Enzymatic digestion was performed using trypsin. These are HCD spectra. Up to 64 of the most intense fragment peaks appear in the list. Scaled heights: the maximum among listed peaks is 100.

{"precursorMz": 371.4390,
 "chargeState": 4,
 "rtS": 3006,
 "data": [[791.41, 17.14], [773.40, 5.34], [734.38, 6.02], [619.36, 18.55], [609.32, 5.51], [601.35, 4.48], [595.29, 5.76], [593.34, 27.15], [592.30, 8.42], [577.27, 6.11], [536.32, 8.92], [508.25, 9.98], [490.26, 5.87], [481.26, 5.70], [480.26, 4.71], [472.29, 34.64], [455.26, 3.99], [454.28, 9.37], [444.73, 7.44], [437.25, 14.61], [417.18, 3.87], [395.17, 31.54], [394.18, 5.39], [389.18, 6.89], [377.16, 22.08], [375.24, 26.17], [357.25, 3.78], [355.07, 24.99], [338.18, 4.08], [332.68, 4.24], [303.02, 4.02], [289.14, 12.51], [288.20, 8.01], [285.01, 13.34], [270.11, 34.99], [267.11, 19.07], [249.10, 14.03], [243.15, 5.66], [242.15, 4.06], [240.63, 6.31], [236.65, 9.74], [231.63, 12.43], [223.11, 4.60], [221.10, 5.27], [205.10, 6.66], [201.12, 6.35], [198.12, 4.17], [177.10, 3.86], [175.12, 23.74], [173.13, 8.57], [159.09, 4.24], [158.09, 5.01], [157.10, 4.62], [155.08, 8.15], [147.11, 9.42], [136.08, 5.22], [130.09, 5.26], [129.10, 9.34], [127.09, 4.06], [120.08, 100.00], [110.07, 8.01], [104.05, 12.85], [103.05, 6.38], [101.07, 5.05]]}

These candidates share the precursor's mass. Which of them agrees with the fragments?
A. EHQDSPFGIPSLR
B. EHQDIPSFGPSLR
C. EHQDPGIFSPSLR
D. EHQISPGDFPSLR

D: EHQISPGDFPSLR. The counts of b and y ions that match are 7 for A, 7 for B, 8 for C and 13 for D.

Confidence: near certain, 99%
Assigned peaks:
101.07	immonium Q
110.07	immonium H
120.08	immonium F
127.09	int PG-CO
155.08	int PG
158.09	y1-NH3
173.13	int IS-CO
175.12	y1
201.12	int IS
236.65	y4^2+
242.15	int QI
249.10	b2-H2O
267.11	b2
270.11	int PGD
288.20	y2
289.14	b5-H2O^2+
375.24	y3
377.16	b3-H2O
395.17	b3
417.18	int PGDF
444.73	y8^2+
454.28	y4-H2O
455.26	y4-NH3
472.29	y4
480.26	a4
508.25	b4
577.27	b5-H2O
595.29	b5
601.35	y5-H2O
619.36	y5
734.38	y6
773.40	y7-H2O
791.41	y7